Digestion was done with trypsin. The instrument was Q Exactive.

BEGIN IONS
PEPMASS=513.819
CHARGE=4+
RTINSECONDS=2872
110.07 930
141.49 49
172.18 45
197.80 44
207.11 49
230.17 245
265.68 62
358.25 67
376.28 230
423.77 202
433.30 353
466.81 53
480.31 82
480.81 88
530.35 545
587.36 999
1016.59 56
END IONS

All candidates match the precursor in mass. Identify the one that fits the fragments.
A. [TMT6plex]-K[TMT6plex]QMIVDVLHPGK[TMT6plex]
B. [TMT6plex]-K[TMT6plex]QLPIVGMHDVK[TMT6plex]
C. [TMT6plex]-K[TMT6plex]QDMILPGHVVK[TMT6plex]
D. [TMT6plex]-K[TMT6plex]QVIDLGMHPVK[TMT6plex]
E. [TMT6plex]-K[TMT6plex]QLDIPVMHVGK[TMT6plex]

A fits best. b and y ions with a match: 8 for A, 2 for B, 2 for C, 2 for D and 3 for E.

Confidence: 99%
Peak annotations: immonium H 110.07, intact tag 230.17, y3++ 265.68, b2++ 358.25, y1 376.28, b3++ 423.77, y2 433.30, b4++ 480.31, b4++ M+1 480.81, y3 530.35, b6++ 587.36